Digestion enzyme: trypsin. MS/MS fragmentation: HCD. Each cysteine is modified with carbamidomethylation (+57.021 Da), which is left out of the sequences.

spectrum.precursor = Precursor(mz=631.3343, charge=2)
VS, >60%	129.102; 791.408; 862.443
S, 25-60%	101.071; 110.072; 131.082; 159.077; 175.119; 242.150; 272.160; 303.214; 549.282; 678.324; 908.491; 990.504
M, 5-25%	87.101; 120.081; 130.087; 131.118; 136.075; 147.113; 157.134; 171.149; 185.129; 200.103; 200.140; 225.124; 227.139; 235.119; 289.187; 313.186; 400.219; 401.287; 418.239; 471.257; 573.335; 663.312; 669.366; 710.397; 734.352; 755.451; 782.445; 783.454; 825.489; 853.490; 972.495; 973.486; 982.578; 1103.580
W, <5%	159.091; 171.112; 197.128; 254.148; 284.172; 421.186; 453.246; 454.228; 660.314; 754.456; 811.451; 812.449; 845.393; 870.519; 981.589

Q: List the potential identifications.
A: SALQALEMDRK
P(correct): 0.99

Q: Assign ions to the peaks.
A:
mz,ion
101.071,immonium Q
129.102,y1-H2O
130.087,y1-NH3
131.082,a2
147.113,y1
157.134,internal AL-CO
159.077,b2
185.129,internal AL
200.103,internal QA
242.150,internal LQ
254.148,b3-H2O
272.160,b3
303.214,y2
313.186,internal ALQ
400.219,b4
418.239,y3
453.246,b5-H2O
454.228,b5-NH3
471.257,b5
549.282,y4
660.314,y5-H2O
678.324,y5
791.408,y6
862.443,y7
972.495,y8-H2O
990.504,y8
1103.580,y9

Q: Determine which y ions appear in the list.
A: y1, y2, y3, y4, y5, y6, y7, y8 and y9.